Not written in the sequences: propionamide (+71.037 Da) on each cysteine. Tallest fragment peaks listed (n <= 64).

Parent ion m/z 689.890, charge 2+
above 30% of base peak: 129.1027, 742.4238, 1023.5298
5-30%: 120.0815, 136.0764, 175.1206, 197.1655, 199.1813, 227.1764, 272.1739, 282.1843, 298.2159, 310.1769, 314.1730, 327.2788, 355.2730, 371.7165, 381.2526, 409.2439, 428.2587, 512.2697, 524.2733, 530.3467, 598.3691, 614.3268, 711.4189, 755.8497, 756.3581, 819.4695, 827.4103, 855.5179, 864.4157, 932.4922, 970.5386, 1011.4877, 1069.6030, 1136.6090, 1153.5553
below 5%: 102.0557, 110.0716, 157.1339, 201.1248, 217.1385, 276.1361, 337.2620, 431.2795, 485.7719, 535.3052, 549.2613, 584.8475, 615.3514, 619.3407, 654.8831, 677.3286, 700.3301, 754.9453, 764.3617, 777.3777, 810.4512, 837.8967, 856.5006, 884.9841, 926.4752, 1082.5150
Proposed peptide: [-17.0265]-QVVVDIPDVAGRK
Est. probability: 99%
Chemical formula: C61H103N17O19
Backbone bonds with an ion: 7 of 12
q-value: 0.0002
From protein: ATP-dependent zinc metalloprotease FtsH (ftsH, A0A1M6DXY9)
Measured neutral mass: 1377.765 Da
Annotated peaks: 431.2795 y4, 530.3467 y5, 742.4238 y7, 371.7165 y7++, 855.5179 y8, 428.2587 y8++, 970.5386 y9, 485.7719 y9++, 1069.6030 y10, 535.3052 y10++, 584.8475 y11++, 310.1769 b3, 409.2439 b4, 524.2733 b5, 129.1027 y1-H2O, 619.3407 b6-H2O, 282.1843 a3, 381.2526 a4, 298.2159 VVV internal, 314.1730 VVD internal
Probably mixed in: KILPVAVFGYDR, 2+, precursor 689.40. Ions: 175.1206 y1, 355.2730 b3, 827.4103 y7, 926.4752 y8, 1023.5298 y9, 1136.6090 y10

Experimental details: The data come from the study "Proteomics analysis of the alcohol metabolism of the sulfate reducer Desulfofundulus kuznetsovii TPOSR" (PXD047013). Sample: Desulfofundulus sp. TPOSR. Recorded for this sample: strain: TPOSR (DSM 110707); genome: GCF_011393055.1; material: cells; treatment: lactate (20 mM) as electron donor; time: mid-exponential phase. Enzyme: trypsin. Recorded with HCD fragmentation (instrument: Orbitrap Exploris 480).